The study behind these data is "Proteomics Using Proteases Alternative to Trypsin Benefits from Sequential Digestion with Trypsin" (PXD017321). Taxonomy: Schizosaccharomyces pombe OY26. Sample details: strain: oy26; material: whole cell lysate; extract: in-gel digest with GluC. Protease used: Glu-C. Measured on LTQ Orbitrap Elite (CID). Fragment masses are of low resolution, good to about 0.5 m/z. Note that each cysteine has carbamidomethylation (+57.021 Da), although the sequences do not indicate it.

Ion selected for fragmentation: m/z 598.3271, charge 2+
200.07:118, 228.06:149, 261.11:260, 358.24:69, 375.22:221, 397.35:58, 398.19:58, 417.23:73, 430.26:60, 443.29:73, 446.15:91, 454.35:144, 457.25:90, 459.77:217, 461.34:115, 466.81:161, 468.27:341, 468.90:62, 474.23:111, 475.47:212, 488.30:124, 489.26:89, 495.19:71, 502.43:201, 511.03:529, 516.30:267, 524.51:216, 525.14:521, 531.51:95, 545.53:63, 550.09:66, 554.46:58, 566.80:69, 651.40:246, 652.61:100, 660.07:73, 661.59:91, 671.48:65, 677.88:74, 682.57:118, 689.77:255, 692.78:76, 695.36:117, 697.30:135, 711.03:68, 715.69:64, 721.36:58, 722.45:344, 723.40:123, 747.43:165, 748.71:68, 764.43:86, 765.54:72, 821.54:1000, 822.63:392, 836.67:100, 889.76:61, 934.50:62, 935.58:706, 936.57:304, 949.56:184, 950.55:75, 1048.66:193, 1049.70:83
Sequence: FLRAYAVNLE, 99%
Molecular formula: C56H86N14O15
Error: -0.1 ppm
Bond coverage: 6 of 9
Species: Schizosaccharomyces pombe
Residues the ladder does not order: F1-L2, N8-E10
Fragment annotation: 375.22 [y(3)]; 474.23 [y(4)]; 935.58 [y(8)]; 417.23 [b(3)]; 488.30 [b(4)]; 651.40 [b(5)]; 722.45 [b(6)]; 821.54 [b(7)]; 358.24 [y(3)-NH3]; 457.25 [y(4)-NH3]; 261.11 [y(2) or b(2)]; 468.27 [y(8)++ or b(8)++]; 525.14 [y(9)++ or b(9)++]; 1048.66 [y(9) or b(9)]; 723.40 [b(6) isotope]; 822.63 [b(7) isotope]; 936.57 [y(8) isotope]